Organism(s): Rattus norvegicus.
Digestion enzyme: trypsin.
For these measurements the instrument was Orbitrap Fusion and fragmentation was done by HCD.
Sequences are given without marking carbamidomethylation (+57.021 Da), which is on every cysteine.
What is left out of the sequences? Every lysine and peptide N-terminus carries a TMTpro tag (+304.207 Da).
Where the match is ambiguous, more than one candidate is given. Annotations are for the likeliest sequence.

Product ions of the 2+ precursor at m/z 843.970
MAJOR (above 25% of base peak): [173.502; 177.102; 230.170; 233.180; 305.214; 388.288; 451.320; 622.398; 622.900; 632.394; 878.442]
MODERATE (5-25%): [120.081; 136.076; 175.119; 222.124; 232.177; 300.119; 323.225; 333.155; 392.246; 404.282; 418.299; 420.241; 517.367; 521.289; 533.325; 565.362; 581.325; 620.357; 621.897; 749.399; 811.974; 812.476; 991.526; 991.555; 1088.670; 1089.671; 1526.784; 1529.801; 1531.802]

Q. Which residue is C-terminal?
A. K, that is, lysine.

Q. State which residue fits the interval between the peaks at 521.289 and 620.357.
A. The step is 99.068; valine (V) has residue mass 99.068 and matches it.

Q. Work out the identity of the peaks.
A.
| m/z | ion |
|---|---|
| 305.21 | cleaved tag |
| 392.25 | b1 |
| 451.32 | y1 |
| 521.29 | b2 |
| 565.36 | y2 |
| 620.36 | b3 |
| 749.40 | b4 |
| 878.44 | b5 |
| 991.53 | b6 |

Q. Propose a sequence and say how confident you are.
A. SEVEELMNK, 90%

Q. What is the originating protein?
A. Rho GTPase-activating protein 10 (Arhgap10, A6IYL0), residues 244 to 252.

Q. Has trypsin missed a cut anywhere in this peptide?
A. Zero missed sites.

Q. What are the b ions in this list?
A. b1, b2, b3, b4, b5 and b6.

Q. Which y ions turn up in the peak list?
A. y1 and y2.